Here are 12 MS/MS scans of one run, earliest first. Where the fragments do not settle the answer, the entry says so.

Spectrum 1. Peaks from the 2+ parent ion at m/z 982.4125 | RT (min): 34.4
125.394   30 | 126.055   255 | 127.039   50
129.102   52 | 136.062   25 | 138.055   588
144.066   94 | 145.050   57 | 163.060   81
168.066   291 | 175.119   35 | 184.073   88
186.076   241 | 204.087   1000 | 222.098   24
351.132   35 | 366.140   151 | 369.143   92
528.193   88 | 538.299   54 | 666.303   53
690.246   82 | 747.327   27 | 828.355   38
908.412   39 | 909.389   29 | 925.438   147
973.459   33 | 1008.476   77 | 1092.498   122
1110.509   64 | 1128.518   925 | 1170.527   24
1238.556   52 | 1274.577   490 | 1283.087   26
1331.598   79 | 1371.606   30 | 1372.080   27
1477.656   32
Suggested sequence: N(+1038.38)GTDTYVR
Conf.: very likely
Precursor mass error: +2.7 ppm; Share of listed intensity explained: 76%
Assignments: 138.055 ox HexNAc fragment; 144.066 ox HexNAc fragment; 168.066 ox HexNAc-2H2O; 175.119 y1; 186.076 ox HexNAc-H2O; 204.087 ox HexNAc; 366.140 ox HexHexNAc; 528.193 ox Hex2HexNAc; 538.299 y4; 666.303 Y2++; 747.327 Y3++; 828.355 Y4++; 909.389 Y5++; 925.438 Y0; 1128.518 Y1; 1274.577 Y1+Fuc; 1331.598 Y2; 1477.656 Y2+Fuc

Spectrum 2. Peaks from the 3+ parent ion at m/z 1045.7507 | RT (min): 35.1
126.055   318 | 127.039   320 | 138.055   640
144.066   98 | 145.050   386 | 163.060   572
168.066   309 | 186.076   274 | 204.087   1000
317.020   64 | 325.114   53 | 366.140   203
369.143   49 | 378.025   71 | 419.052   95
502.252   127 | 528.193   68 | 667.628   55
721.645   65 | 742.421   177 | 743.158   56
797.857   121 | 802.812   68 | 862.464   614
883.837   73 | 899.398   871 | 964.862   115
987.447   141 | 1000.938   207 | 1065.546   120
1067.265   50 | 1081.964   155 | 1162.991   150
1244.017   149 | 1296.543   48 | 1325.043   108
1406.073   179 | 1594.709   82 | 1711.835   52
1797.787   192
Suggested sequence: no reliable match

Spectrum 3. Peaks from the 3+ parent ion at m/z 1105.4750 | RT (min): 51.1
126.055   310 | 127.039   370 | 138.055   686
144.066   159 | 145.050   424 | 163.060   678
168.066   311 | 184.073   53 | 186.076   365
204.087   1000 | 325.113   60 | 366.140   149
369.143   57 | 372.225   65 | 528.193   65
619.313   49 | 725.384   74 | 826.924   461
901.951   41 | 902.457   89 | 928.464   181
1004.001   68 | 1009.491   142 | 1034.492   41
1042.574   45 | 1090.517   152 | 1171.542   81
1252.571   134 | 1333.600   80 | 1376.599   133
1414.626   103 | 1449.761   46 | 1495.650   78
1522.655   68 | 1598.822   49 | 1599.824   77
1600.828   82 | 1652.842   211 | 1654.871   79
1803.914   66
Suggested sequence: no peptide assigned

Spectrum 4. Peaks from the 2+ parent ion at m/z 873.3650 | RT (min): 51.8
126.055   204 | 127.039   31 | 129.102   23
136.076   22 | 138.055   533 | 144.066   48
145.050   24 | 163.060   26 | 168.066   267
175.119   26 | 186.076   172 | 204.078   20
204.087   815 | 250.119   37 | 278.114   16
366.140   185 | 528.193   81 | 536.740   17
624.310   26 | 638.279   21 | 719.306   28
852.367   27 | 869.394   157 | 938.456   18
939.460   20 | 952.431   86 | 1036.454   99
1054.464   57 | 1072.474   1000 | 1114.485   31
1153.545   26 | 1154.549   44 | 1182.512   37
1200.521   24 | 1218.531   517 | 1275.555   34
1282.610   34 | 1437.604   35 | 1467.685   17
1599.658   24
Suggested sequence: N(+876.32)MTSNFR
Conf.: very likely
Precursor mass error: +4.0 ppm; Share of listed intensity explained: 81%
Assignments: 138.055 ox HexNAc fragment; 144.066 ox HexNAc fragment; 168.066 ox HexNAc-2H2O; 175.119 y1; 186.076 ox HexNAc-H2O; 204.087 ox HexNAc; 366.140 ox HexHexNAc; 528.193 ox Hex2HexNAc; 536.740 Y1++; 624.310 y5; 638.279 Y2++; 719.306 Y3++; 869.394 Y0; 1072.474 Y1; 1218.531 Y1+Fuc; 1275.555 Y2; 1437.604 Y3; 1599.658 Y4

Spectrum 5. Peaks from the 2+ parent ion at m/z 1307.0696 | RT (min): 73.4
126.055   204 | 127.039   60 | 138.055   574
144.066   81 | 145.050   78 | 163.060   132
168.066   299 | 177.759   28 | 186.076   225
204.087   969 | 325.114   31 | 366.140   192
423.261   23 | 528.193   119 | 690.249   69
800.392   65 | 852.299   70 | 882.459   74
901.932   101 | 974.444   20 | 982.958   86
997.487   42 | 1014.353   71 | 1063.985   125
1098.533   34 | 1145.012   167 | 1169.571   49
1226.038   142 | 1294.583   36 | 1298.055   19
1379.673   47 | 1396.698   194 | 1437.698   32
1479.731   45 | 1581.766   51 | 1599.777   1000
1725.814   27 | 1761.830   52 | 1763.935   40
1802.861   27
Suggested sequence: IN(+1216.42)ATDSSGEVYLK
Conf.: very likely
Precursor mass error: +5.2 ppm; Share of listed intensity explained: 78%
Assignments: 138.055 ox HexNAc fragment; 144.066 ox HexNAc fragment; 168.066 ox HexNAc-2H2O; 186.076 ox HexNAc-H2O; 204.087 ox HexNAc; 366.140 ox HexHexNAc; 423.261 y3; 528.193 ox Hex2HexNAc; 800.392 Y1++; 882.459 y8; 901.932 Y2++; 974.444 b10; 982.958 Y3++; 997.487 y9; 1063.985 Y4++; 1098.533 y10; 1145.012 Y5++; 1169.571 y11; 1396.698 Y0; 1599.777 Y1; 1802.861 Y2

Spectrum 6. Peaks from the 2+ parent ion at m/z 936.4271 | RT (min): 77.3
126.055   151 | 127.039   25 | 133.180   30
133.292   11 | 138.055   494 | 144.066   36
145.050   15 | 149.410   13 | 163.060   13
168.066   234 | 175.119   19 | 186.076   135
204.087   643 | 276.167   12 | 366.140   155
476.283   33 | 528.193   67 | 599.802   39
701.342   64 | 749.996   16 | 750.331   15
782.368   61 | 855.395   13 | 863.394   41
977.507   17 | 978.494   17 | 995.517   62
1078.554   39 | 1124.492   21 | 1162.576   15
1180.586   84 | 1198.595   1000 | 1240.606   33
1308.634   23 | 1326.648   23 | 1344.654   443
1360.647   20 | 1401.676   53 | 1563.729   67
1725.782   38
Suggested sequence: EYN(+876.32)ISITR
Conf.: very likely
Precursor mass error: +4.8 ppm; Share of listed intensity explained: 86%
Assignments: 138.055 ox HexNAc fragment; 144.066 ox HexNAc fragment; 168.066 ox HexNAc-2H2O; 175.119 y1; 186.076 ox HexNAc-H2O; 204.087 ox HexNAc; 276.167 y2; 366.140 ox HexHexNAc; 476.283 y4; 528.193 ox Hex2HexNAc; 599.802 Y1++; 701.342 Y2++; 782.368 Y3++; 863.394 Y4++; 995.517 Y0; 1198.595 Y1; 1344.654 Y1+Fuc; 1401.676 Y2; 1563.729 Y3; 1725.782 Y4

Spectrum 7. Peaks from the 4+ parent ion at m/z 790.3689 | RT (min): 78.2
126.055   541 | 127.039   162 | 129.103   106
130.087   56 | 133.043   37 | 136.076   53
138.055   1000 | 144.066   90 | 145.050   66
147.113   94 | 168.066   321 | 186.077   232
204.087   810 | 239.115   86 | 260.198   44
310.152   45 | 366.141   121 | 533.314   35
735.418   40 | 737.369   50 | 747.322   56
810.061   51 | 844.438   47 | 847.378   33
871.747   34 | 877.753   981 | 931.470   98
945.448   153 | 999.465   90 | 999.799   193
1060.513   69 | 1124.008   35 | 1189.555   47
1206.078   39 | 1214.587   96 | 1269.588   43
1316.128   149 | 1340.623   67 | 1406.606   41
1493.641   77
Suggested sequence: LATVHNVTVSGC(+57.02)EESSSHC(+57.02)ILK with an N-glycan of about 730 Da, composition not settled
Conf.: very likely
Assignments: 129.103 y1-H2O; 130.087 y1-NH3; 133.043 imm C(cam); 138.055 ox HexNAc fragment; 144.066 ox HexNAc fragment; 147.113 y1; 168.066 ox HexNAc-2H2O; 186.077 ox HexNAc-H2O; 204.087 ox HexNAc; 260.198 y2; 366.141 ox HexHexNAc; 533.314 y4; 735.418 b7; 747.322 y13++; 810.061 Y0+++; 844.438 y7; 847.378 y15++; 877.753 Y1+++; 931.470 y8; 945.448 Y2+++; 999.465 Y3+++; 999.799 Y3+++ M+1; 1060.513 y9; 1189.555 y10; 1214.587 Y0++; 1316.128 Y1++; 1406.606 y12; 1493.641 y13

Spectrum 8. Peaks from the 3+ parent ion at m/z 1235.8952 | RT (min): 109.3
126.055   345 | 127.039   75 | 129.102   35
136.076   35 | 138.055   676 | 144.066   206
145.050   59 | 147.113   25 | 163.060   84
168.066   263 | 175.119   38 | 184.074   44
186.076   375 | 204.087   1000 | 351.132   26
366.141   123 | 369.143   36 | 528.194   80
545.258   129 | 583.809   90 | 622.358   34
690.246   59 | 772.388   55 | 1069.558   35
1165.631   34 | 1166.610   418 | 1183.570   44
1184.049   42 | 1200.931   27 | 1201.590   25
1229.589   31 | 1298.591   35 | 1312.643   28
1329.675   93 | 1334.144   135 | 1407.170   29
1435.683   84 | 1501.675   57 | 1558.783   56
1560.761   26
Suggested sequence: unknown

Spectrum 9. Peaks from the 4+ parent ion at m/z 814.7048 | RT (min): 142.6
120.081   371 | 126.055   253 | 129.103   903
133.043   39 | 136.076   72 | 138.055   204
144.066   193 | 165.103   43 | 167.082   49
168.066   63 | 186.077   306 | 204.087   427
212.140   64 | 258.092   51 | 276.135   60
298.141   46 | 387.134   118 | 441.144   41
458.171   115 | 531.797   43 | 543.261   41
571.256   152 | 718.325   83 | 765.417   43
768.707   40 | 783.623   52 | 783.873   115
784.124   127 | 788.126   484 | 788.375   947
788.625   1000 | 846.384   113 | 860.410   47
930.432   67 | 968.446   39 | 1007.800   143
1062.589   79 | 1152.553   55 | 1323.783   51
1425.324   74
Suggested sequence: unknown

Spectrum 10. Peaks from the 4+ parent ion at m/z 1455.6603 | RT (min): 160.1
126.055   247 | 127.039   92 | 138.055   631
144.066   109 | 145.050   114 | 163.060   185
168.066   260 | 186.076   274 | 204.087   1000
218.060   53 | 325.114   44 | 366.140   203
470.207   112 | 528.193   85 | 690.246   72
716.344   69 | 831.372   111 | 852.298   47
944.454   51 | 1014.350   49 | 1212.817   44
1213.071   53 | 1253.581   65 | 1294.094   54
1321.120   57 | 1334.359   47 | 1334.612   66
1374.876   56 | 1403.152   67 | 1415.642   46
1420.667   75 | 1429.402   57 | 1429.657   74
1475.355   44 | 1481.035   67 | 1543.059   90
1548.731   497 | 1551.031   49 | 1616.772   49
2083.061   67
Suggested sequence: unidentified

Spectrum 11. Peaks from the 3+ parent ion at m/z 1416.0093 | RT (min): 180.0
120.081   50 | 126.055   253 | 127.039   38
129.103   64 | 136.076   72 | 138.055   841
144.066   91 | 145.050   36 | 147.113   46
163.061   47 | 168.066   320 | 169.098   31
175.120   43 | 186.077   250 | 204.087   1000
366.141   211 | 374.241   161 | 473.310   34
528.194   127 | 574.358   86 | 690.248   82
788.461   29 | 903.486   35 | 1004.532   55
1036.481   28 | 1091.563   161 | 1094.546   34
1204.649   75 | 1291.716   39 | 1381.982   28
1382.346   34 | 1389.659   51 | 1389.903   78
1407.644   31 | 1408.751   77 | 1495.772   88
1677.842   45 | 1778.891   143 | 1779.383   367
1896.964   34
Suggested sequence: no reliable match

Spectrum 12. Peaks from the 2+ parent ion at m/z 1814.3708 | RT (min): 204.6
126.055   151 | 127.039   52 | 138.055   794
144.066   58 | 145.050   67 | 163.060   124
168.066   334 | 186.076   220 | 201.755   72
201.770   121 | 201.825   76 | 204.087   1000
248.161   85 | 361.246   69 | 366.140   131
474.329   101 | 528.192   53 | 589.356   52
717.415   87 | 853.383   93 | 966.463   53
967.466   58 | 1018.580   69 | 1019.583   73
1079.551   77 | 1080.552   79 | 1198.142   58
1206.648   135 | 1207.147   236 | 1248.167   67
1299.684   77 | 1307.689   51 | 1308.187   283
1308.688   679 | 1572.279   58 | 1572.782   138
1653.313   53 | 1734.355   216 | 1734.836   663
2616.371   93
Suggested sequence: no reliable match

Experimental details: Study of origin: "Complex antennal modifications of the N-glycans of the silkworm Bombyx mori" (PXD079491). The sample is from Bombyx mori. Silkworm proteins, HILIC-enriched and trypsin-digested in solution (or gel bands in-gel digested), run on an Ultimate 3000 nano-HPLC with PepMap precolumn and a Q Exactive HF by LC-MS/MS. Experimental condition: extract: HILIC glycopeptide enrichment, trypsin in-solution digest. Protein cleavage by trypsin. Acquired on Q Exactive HF with HCD.